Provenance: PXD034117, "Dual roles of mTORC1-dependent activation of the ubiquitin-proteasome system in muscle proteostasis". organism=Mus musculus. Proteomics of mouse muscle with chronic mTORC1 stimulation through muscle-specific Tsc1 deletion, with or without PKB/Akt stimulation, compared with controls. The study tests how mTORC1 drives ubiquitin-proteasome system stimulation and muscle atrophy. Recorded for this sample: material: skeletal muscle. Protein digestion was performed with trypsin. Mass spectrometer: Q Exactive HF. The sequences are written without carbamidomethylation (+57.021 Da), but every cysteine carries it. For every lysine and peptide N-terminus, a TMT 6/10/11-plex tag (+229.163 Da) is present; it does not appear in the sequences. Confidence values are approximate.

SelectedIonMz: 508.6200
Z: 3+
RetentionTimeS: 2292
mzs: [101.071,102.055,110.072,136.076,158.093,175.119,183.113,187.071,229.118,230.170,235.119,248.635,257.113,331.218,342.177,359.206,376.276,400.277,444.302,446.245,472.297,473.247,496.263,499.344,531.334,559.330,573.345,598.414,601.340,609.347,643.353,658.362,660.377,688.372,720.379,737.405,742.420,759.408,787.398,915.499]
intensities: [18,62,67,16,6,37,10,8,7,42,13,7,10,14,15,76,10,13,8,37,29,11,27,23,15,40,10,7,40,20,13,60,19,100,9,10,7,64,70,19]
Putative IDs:
1) ESLEVQIHPSR - almost certain
Modifications: only the fixed ones
Monoisotopic mass: 1522.8306 Da
Precursor error: +4.9 ppm
Backbone bonds with an ion: 7 of 10
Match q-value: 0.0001
From protein: Basement membrane-specific heparan sulfate proteoglycan core protein (Hspg2, Q05793)
Residues: 1674-1684
Precursor neutral mass: 1522.838 Da
Peak labels:
imm(Q) 101.071
imm(E) 102.055
imm(H) 110.072
y1-NH3 158.093
y1 175.119
int. EV 229.118
whole tag 230.170
int. HP 235.119
y4(2+) 248.635
a1 331.218
y3-NH3 342.177
b2 446.245
y4 496.263
a3 531.334
b3 559.330
y5 609.347
a4 660.377
b4 688.372
y6-NH3 720.379
y6 737.405
b6 915.499